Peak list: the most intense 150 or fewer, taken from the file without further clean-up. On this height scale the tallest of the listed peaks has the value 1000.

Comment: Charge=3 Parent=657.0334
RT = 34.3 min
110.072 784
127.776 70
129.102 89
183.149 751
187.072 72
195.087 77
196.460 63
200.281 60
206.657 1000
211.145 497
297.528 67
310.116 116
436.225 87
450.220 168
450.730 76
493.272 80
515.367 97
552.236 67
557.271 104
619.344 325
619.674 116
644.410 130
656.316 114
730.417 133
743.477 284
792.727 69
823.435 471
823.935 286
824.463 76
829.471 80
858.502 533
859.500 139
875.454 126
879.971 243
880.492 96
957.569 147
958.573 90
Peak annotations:
515.367 y4
644.410 y5 +E
743.477 y6 +V
858.502 y7 +D
957.569 y8 +V
823.435 y14^2
879.971 y15^2 +L
211.145 b2 +LP
875.454 b8
129.102 y1-H2O
183.149 a2
195.087 int. GH
310.116 int. GHD
110.072 Imm-H
823.935 y14^2+i
859.500 y7+i
958.573 y8+i
Peptide candidates:
1. LPLGHDLEHVDVELVRK, high
PTMs: none
Chemical formula: C88H145N25O26
Precursor mass error: -0.5 ppm
Share of listed intensity explained: 62%
From protein: Toprim domain-containing protein (PF1867, Q8TZW0)
Organism: Pyrococcus furiosus
Stretches of unproven order: L1-P2, G4-E8, L14-K17

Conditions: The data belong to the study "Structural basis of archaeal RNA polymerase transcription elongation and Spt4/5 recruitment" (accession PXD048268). Organism of origin: Pyrococcus furiosus. Digestion enzyme: trypsin. The instrument used was Q Exactive HF.